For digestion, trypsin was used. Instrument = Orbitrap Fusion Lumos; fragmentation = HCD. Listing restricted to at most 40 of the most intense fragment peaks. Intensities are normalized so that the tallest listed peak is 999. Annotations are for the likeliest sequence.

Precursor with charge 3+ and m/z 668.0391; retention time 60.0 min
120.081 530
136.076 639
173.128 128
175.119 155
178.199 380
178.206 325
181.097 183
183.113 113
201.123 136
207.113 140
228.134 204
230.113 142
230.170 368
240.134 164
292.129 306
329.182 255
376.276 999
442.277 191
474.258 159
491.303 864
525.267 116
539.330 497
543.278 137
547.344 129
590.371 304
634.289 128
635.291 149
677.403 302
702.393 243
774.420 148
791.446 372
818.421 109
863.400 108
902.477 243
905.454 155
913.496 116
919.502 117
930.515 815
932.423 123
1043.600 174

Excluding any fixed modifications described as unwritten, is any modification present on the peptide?
Yes, it bears a TMT 6/10/11-plex tag on K18.

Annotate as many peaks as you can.
173.128 a2, 183.113 b2-H2O, 201.123 b2, 228.134 VQ internal, 230.113 TGA internal, 230.170 cleaved tag, 240.134 b3-H2O, 329.182 b4, 376.276 y1, 491.303 y2, 525.267 b6-H2O, 543.278 b6, 590.371 y3, 677.403 y4, 774.420 y5-NH3, 791.446 y5, 902.477 y6-NH3, 913.496 b10, 919.502 y6

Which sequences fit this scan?
VTGAVDVTLGAVQNSVDK(tmt) (prob. 99%)

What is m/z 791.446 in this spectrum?
That peak, m/z 791.446, is y5: the last 5 residues (NSVDK), charge 1+.

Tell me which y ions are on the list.
y1, y2, y3, y4, y5 and y6.

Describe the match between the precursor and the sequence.
Referenced to the computed m/z of 668.0388, the error is +0.5 ppm.